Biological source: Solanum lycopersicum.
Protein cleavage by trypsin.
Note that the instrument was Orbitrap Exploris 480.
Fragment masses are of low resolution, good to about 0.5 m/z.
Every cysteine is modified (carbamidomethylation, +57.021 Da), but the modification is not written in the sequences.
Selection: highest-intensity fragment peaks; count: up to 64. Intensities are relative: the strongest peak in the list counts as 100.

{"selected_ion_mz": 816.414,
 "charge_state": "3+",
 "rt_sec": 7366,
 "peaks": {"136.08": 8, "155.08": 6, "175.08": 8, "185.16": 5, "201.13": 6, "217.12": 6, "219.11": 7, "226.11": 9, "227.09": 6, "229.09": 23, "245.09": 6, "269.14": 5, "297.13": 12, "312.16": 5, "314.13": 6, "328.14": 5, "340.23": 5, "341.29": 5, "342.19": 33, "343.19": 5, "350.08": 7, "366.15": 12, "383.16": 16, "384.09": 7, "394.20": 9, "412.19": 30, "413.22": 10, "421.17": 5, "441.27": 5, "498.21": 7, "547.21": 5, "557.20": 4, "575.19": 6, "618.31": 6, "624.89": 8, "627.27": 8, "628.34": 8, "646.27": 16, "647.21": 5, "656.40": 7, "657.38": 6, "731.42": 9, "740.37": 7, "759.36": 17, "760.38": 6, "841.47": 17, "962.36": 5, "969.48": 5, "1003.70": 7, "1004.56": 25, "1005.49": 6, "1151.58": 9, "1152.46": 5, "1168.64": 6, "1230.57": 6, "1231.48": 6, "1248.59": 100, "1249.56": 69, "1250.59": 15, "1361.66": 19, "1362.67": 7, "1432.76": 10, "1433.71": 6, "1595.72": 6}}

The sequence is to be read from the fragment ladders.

At charge 3+, a precursor m/z of 816.414 gives a neutral mass of 2446.220 Da.

The y-ion series, read from the C-terminus, with a start of 19.018 (water plus a proton):
y1 175.08: +156.06 = R
y2 312.16: +137.08 = H
y3 383.16: +71.00 = A
y4 498.21: +115.05 = D
y5 627.27: +129.06 = E
y6 740.37: +113.10 = L/I
y7 841.47: +101.10 = T
y8 1004.56: +163.09 = Y
y9 1151.58: +147.02 = F
y10 1248.59: +97.01 = P
y11 1361.66: +113.07 = L/I
y12 1432.76: +71.10 = A
y13 1595.72: +162.96 = Y
MH+ - last y ion: 851.51 = a gap, left open

The b series is read from the N-terminus and starts from a proton (1.007):
b2 229.09: +228.08 = a gap that may be D + L/I, or E + V, or M + P, or N + N (this step gives no order)
b3 342.19: +113.10 = L/I
b4 441.27: +99.08 = V

Given the precursor mass, the b ion at 441.27 and the y ion at 1595.72 break bonds that are 411.24 apart: a gap, left open

These steps get as far as [228.08 Da]LV[411.24 Da]YALPFYTLEDAHR, leaving the gaps open. Read L as L or I.

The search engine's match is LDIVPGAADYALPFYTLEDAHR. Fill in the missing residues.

Gap 228.08 -> LD (228.111)
Gap 411.24 -> PGAAD (411.175)
Whole peptide: calculated 2446.217 Da, measured 2446.220.

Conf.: very strong, 99%
Annotated peaks: 136.08 immonium Y | 175.08 y1+ | 201.13 a2+ | 229.09 b2+ | 312.16 y2+ | 342.19 b3+ | 366.15 y3-NH3+ | 383.16 y3+ | 421.17 y7++ | 441.27 b4+ | 498.21 y4+ | 624.89 y10++ | 627.27 y5+ | 740.37 y6+ | 841.47 y7+ | 1004.56 y8+ | 1005.49 y8+ M+1 | 1151.58 y9+ | 1152.46 y9+ M+1 | 1230.57 y10-H2O+ | 1231.48 y10-NH3+ | 1248.59 y10+ | 1249.56 y10+ M+1 | 1361.66 y11+ | 1362.67 y11+ M+1 | 1432.76 y12+ | 1433.71 y12+ M+1 | 1595.72 y13+